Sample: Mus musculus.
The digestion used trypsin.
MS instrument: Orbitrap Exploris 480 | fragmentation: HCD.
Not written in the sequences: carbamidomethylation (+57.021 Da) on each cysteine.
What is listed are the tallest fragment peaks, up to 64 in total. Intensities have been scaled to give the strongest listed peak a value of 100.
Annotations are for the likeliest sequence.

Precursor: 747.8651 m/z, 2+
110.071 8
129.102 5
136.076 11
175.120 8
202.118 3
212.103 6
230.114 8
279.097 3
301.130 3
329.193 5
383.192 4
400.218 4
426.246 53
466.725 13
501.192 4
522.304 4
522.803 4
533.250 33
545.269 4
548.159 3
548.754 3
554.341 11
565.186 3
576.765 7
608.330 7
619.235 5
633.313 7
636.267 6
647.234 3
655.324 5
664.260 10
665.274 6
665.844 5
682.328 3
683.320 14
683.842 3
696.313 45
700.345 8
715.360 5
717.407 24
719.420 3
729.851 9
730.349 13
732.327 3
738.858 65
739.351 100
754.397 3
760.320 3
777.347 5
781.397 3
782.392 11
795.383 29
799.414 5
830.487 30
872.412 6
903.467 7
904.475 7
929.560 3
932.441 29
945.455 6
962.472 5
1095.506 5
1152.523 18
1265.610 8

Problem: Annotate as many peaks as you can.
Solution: 175.120 is y1 +R, 533.250 is y4 +PTC, 696.313 is y5 +Y, 795.383 is y6 +V, 932.441 is y7 +H, 466.725 is y7(2+), 1095.506 is y8 +Y, 1152.523 is y9 +G, 576.765 is y9(2+), 1265.610 is y10 +L, 633.313 is y10(2+), 683.842 is y11(2+) +T, 230.114 is b2 +QT, 400.218 is b4 +LG, 700.345 is b6 +YH, 799.414 is b7 +V, 962.472 is b8 +Y, 212.103 is b2-H2O, 383.192 is b4-NH3, 545.269 is b5-H2O, 682.328 is b6-H2O, 683.320 is b6-NH3, 781.397 is b7-H2O, 782.392 is b7-NH3, 945.455 is b8-NH3, 202.118 is a2, 738.858 is precursor-H2O(2+), 739.351 is precursor-NH3(2+), 301.130 is int YH, 110.071 is immonium H, 136.076 is immonium Y

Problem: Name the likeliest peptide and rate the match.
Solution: QTLGYHVYPTCR
Confidence in the match: 99%
Not ruled out: none found